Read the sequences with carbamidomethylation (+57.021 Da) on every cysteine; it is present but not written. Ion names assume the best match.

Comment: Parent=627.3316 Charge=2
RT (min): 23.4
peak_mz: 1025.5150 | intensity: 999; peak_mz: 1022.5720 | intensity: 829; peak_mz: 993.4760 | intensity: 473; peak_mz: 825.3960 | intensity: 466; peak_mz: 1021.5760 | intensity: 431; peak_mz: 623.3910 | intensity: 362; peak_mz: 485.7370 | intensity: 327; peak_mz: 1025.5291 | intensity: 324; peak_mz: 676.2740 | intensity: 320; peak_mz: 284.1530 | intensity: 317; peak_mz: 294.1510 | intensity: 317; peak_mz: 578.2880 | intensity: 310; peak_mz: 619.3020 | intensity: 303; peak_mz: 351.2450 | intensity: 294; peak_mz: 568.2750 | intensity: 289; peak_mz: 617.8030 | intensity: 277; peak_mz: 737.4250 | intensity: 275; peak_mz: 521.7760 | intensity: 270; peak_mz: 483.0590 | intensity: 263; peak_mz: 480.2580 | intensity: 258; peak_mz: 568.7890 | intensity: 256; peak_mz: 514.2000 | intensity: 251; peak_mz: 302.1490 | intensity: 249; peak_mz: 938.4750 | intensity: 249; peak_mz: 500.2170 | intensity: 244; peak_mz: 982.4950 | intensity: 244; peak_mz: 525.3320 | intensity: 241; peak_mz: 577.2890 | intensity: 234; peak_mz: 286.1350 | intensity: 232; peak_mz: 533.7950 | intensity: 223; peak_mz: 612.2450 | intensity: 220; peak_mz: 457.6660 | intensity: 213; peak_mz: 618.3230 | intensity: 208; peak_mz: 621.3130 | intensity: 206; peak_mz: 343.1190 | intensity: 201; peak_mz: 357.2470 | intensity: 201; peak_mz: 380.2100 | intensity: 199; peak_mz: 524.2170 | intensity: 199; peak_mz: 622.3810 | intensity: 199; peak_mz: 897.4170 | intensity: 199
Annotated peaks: 993.4760 [b(10)-NH3], 1021.5760 [y(10)], 500.2170 [b(5)-H2O], 525.3320 [y(5)], 618.3230 [p-H2O 2+], 357.2470 [y(3)], 622.3810 [y(6)], 897.4170 [b(9)]
Possible identities:
1. TMGLDNPPAIPK (probable, 90%)
Calculated mass: 1252.6486 Da | Precursor error: +0.1 ppm | Intensity explained: 18% | Cleavages seen: 4 of 11 | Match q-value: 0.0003 | Precursor neutral mass: 1252.649 Da

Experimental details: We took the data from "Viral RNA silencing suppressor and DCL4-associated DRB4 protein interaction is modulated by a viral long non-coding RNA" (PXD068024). organism=Nicotiana benthamiana. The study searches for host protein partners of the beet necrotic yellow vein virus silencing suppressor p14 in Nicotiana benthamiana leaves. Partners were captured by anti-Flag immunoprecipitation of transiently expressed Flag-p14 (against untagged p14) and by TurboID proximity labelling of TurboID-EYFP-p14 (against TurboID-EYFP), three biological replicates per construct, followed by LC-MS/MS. The sample: material: leaf; treatment: TurboID-EYFP-p14 (bait); extract: streptavidin enrichment of biotinylated proteins; dose: 200 µM biotin; time: 40 h post-infiltration plus 6 h biotin; method: timsTOF Pro 2, DDA. The enzyme used for digestion was trypsin.